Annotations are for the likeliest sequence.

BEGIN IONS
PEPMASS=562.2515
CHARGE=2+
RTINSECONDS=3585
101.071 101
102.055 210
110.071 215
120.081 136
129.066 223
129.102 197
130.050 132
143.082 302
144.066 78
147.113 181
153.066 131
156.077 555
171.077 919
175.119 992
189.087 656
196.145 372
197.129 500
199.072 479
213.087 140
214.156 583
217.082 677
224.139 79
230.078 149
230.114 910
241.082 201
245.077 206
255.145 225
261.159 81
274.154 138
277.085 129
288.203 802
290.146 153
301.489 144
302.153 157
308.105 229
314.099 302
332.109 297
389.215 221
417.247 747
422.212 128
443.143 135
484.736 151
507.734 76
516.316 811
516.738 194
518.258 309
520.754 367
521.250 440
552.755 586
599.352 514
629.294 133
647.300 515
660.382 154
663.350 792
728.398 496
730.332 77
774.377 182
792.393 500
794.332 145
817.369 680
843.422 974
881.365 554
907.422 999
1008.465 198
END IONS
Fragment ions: 175.119 [y1+ +R], 288.203 [y2+ +L], 417.247 [y3+ +E], 516.316 [y4+ +V], 663.350 [y5+ +M[Oxidation]], 792.393 [y6+ +E], 907.422 [y7+ +D], 1008.465 [y8+ +T], 217.082 [b2+ +N[Deamidated]T], 332.109 [b3+ +D], 599.352 [y5-CH4SO+], 728.398 [y6-CH4SO+], 774.377 [y6-H2O+], 843.422 [y7-CH4SO+], 199.072 [b2-H2O+], 314.099 [b3-H2O+], 443.143 [b4-H2O+], 189.087 [a2+], 102.055 [immonium E]
Best hit: N[Deamidated]TDEM[Oxidation]VELR (confident)
Elemental formula: C44H74N12O20S | Calculated monoisotopic mass: 1122.4863 Da | Share of listed intensity explained: 47% | Backbone bonds with an ion: 8 of 8 | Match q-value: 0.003 | Neutral mass: 1122.488 Da | Order taken from the database: none

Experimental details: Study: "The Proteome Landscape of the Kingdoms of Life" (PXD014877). Automated in-StageTip (PreOmics iST) lysis, reduction and alkylation at 95 °C, trypsin/LysC digestion; eukaryotic peptides fractionated into 8 high-pH reversed-phase fractions; nanoLC on uPAC micropillar columns, label-free DDA on Q Exactive HF-X. Experimental condition: organism: Gallus gallus; fraction: high-pH fraction 7. Digestion of the proteins employed trypsin. Fragmentation was done with HCD.